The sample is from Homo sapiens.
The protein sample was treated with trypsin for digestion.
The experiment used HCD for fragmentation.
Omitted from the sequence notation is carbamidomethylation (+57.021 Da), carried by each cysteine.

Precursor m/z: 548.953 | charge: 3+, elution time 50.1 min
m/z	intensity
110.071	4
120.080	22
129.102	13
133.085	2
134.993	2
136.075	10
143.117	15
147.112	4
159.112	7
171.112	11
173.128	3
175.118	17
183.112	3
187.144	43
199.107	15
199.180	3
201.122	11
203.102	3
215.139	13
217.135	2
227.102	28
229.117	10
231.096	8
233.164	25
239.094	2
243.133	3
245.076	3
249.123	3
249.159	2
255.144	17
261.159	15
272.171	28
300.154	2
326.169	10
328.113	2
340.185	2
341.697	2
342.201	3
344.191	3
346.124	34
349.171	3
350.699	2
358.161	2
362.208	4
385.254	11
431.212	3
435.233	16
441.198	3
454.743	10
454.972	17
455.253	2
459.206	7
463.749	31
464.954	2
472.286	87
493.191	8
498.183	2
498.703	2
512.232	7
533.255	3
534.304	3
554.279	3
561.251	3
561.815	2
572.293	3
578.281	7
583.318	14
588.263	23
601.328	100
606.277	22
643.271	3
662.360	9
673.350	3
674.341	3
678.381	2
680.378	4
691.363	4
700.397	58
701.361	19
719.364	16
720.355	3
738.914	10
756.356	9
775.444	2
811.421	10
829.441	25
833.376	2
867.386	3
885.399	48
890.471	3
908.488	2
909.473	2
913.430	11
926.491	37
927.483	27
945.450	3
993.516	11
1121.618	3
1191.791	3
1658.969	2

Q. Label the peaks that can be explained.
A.
* 175.118 = y1
* 272.171 = y2
* 385.254 = y3
* 472.286 = y4
* 601.328 = y5
* 700.397 = y6
* 350.699 = y6^2
* 829.441 = y7
* 926.491 = y8
* 463.749 = y8^2
* 261.159 = b2
* 362.208 = b3
* 606.277 = b5
* 719.364 = b6
* 945.450 = b8
* 255.144 = y2-17
* 455.253 = y4-17
* 583.318 = y5-18
* 341.697 = y6-18^2
* 811.421 = y7-18
* 908.488 = y8-18
* 909.473 = y8-17
* 454.743 = y8-18^2
* 344.191 = b3-18
* 588.263 = b5-18
* 233.164 = a2
* 578.281 = a5
* 691.363 = a6
* 173.128 = int(SL-28)
* 183.112 = int(SL-18)
* 199.107 = int(PE-28)
* 201.122 = int(SL)
* 203.102 = int(TE-28)
* 227.102 = int(PE)
* 229.117 = int(DL)
* 231.096 = int(TE)
* 245.076 = int(ED)
* 249.123 = int(FT)
* 326.169 = int(DLP)
* 328.113 = int(TED-18)
* 340.185 = int(LPE)
* 346.124 = int(TED)
* 358.161 = int(EDL)
* 459.206 = int(TEDL)
* 493.191 = int(FTED)
* 120.080 = Imm-F

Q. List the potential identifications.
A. IFTEDLPEVESLPR (prob. 0.99)

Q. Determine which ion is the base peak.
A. Ion y5 is the peak at m/z 601.328: the last 5 residues (ESLPR), charge 1+.